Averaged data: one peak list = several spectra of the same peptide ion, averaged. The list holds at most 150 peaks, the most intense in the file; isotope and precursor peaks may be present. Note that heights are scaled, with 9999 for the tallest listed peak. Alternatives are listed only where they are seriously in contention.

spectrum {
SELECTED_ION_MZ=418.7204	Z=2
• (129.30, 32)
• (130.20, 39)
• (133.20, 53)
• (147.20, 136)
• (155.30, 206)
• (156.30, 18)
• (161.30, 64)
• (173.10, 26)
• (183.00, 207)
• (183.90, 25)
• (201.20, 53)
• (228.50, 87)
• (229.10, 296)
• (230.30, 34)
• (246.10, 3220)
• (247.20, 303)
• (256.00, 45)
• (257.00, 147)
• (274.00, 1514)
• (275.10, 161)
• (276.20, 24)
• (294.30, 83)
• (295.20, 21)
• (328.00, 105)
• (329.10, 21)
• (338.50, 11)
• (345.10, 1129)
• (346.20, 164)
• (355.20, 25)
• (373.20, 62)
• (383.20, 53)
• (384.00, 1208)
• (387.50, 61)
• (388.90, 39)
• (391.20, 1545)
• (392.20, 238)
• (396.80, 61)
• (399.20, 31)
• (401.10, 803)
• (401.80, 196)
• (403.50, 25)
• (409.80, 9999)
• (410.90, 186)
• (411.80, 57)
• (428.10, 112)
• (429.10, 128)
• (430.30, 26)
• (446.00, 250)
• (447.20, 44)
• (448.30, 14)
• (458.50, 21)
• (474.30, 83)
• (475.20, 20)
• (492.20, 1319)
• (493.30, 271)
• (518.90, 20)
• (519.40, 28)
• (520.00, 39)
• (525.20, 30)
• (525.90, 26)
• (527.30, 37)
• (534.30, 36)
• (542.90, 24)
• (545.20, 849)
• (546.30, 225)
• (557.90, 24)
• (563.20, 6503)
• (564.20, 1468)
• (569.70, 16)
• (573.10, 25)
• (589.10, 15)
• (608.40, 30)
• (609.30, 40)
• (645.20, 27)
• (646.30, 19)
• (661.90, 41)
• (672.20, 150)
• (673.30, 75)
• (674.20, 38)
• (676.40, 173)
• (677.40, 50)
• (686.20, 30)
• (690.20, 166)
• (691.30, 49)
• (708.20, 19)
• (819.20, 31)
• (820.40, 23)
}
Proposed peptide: C(cam)LATPFK
Match probability: 99%
Modifications: carbamidomethylation on C1
Molecular formula: C38H61N9O10S
Calculated mass: 835.4262 Da
Matched intensity: 80%
Interpreted peaks: 391.20 is y3, 492.20 is y4, 563.20 is y5, 274.00 is b2, 345.10 is b3, 446.00 is b4, 545.20 is y5-H2O, 246.10 is a2, 409.80 is p-H2O 2+, 392.20 is y3 M+1, 493.30 is y4 M+1, 564.20 is y5 M+1

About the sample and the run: Source organism: Escherichia coli. The fragments were produced by CID. Fragment m/z values are accurate only to about 0.5.